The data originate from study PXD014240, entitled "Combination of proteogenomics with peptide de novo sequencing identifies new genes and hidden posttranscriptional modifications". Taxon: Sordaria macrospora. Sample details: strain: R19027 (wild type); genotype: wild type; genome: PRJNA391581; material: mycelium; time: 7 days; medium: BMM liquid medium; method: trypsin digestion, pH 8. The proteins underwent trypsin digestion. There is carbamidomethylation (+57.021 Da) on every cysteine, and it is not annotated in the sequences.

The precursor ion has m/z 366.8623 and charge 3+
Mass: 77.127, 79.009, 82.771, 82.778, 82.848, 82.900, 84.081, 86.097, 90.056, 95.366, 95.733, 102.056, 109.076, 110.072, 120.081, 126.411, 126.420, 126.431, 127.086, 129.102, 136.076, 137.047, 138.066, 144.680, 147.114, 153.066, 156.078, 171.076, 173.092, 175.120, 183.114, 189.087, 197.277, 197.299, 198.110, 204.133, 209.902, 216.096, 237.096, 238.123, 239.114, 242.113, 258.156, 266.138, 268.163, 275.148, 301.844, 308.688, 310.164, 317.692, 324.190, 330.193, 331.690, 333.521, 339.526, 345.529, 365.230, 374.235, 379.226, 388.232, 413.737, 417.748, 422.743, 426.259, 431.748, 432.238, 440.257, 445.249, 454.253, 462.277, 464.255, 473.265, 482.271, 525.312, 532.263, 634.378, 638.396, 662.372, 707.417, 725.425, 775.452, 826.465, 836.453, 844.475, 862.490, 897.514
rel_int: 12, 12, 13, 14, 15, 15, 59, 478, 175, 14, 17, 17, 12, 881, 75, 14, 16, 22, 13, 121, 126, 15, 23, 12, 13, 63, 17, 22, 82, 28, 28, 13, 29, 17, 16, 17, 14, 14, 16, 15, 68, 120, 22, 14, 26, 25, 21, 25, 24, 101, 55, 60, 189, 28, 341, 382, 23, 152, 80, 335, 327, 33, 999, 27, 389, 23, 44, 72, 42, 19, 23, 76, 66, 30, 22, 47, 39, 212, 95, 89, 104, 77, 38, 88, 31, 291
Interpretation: HTRPGLLSM(+15.99)A
Match probability: 0.99
Monoisotopic mass: 1097.5652 Da
Intensity explained: 62%
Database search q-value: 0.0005
Protein: Peptidyl-prolyl cis-trans isomerase (SMACR_01404, A0A8S8ZUD7)
Peptide ends: one end was not made by the enzyme
Assignments: 422.743 (b_8-H2O++); 110.072 (imm H); 86.097 (imm L/I); 431.748 (b_8++); 345.529 (p-CH4SO+++); 388.232 (b_7++); 897.514 (y_9-CH4SO); 662.372 (b_6); 331.690 (b_6++); 90.056 (y_1); 775.452 (b_7); 844.475 (b_8-H2O); 173.092 (y_2-CH4SO); 379.226 (b_7-H2O++); 239.114 (b_2); 634.378 (a_6); 862.490 (b_8); 268.163 (internal-PGL); 275.148 (b_5++); 258.156 (internal-TR); 532.263 (b_5-NH3); 198.110 (b_3++); 238.123 (b_4-NH3++)